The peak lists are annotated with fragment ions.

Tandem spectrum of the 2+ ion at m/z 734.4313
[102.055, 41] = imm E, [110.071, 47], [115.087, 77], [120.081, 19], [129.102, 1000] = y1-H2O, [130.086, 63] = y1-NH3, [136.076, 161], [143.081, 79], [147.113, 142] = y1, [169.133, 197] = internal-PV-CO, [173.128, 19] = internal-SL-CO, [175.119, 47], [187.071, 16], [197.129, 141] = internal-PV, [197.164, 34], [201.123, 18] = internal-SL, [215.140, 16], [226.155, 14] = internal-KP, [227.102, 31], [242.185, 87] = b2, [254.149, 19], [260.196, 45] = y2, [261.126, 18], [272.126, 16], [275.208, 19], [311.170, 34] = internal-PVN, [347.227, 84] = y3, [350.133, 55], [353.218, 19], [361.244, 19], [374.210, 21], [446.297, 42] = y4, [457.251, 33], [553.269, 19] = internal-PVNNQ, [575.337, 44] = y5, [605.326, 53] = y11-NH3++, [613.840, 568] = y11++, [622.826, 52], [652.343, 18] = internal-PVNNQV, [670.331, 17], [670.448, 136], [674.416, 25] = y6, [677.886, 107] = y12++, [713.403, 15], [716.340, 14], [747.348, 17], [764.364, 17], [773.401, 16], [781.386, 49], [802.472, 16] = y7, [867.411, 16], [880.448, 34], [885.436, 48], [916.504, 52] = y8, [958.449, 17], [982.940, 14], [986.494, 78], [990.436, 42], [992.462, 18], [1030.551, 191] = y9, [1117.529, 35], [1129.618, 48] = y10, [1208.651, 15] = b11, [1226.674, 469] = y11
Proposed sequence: IKPVNNQVEVSLK
Probability: 99%
Modified residues: none
Formula: C65H114N18O20
Calculated mass: 1466.8457 Da
Precursor mass error: +1.6 ppm
Intensity explained: 72%
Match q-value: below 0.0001
Protein: NADP-dependent oxidoreductase domain-containing protein (A0A7M7GH43)
Taxon: Nasonia vitripennis
Residues the ladder does not order: none

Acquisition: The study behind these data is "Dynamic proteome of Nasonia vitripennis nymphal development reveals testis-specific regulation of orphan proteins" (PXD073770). Sample origin: Nasonia vitripennis. Peptides were produced with trypsin as the protease. The instrument in this experiment was Q Exactive HF.